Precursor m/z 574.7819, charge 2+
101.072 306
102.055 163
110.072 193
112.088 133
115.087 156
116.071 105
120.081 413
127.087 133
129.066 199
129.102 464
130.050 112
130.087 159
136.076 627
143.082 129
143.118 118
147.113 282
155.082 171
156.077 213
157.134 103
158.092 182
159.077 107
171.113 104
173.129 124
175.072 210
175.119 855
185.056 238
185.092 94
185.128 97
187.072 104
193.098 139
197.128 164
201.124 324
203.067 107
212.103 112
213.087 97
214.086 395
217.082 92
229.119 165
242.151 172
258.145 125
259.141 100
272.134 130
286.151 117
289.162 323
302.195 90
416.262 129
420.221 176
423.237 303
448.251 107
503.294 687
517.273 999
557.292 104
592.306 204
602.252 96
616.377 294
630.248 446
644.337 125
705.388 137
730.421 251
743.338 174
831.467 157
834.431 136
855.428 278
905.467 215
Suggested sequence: DSDTNISLQR - 0.99
Modified residues: none; Molecular formula: C45H77N15O20; Theoretical neutral mass: 1147.5469 Da; Error: +2.0 ppm; Matched intensity: 33%; Bond coverage: 8 of 9; Residues whose order the peaks leave open: L8-Q9
Marked peaks: y9 2+ = 517.273, y1 = 175.119, y4 = 503.294, Q immonium = 101.072, y5 = 616.377, y6 = 730.421, b2-H2O = 185.056, a2 = 175.072, y1-NH3 = 158.092, y7 = 831.467, R-NH3 immonium = 112.088, y3 = 416.262, y2-NH3 = 286.151, b2 = 203.067
Probably co-isolated: AAVAELTSQTR, charge 2, m/z 573.81; its peaks: b2 = 143.082, b3 = 242.151, y5 = 592.306, y6 = 705.388, y7 = 834.431, y8 = 905.467

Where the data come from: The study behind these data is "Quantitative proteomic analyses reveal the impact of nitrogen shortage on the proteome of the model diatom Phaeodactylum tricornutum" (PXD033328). Derived from Phaeodactylum tricornutum. Sample conditions: strain: Pt1 CCMP2561; material: cells; time: 7 days. Proteolysis: trypsin. Tandem mass spectra were obtained on Q Exactive HF by means of HCD fragmentation.